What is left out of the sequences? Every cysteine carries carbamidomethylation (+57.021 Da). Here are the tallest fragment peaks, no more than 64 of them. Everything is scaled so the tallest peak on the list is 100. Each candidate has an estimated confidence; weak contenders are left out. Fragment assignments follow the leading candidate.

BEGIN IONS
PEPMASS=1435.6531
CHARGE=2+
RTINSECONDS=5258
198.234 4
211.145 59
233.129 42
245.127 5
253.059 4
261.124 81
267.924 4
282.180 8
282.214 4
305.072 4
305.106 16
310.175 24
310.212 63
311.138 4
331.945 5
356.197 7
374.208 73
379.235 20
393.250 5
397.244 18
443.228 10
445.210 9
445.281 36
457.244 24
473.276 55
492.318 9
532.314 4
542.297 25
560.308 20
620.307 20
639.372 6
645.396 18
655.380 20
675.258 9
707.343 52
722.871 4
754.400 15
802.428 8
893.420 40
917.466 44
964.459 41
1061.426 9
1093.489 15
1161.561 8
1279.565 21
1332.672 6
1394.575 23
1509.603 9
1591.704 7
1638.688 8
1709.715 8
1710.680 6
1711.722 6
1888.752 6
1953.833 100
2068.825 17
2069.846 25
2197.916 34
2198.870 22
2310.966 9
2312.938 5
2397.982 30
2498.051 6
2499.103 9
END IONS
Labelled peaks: 211.15 = int(PI), 233.13 = a2, 245.13 = int(PF), 261.12 = b2, 310.18 = y2, 310.21 = int(PIV), 311.14 = int(YF), 356.20 = b3-18, 374.21 = b3, 397.24 = int(PIVS), 445.21 = int(PFAE), 445.28 = a4, 457.24 = y3, 473.28 = b4, 532.31 = a5, 542.30 = b5-18, 560.31 = b5, 620.31 = y4, 639.37 = int(PIVSIE), 655.38 = b6-18, 675.26 = int(PFAEDD), 707.34 = y5, 802.43 = b7, 893.42 = y6, 917.47 = b8, 964.46 = y7, 1093.49 = y8, 1161.56 = b10, 1279.57 = y9, 1509.60 = y11, 1591.70 = b14, 1638.69 = y12, 1709.72 = y13, 1953.83 = y15, 2068.83 = y16, 2197.92 = y17, 2310.97 = y18, 2397.98 = y19
Putative IDs: {"YPIVSIEDPFAEDDWEAWSYFYK": "99%"}
PTMs: none | Formula: C139H180N26O41 | Precursor error: +4.1 ppm | Explained intensity: 81% | Backbone bonds with an ion: 18 of 22 | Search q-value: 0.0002 | Source protein: Enolase (SMACR_00379, A0A8S8ZQ61) | Species: Sordaria macrospora | Measured neutral mass: 2869.292 Da | Residues whose order the peaks leave open: Y1-P2, P9-F10, Y22-K23

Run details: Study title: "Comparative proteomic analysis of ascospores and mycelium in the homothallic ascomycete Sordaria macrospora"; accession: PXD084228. Material from Sordaria macrospora was analysed. Sample conditions: genotype: wild type; medium: SWG medium. Protease: trypsin. Instrument = Q Exactive HF; fragmentation = HCD.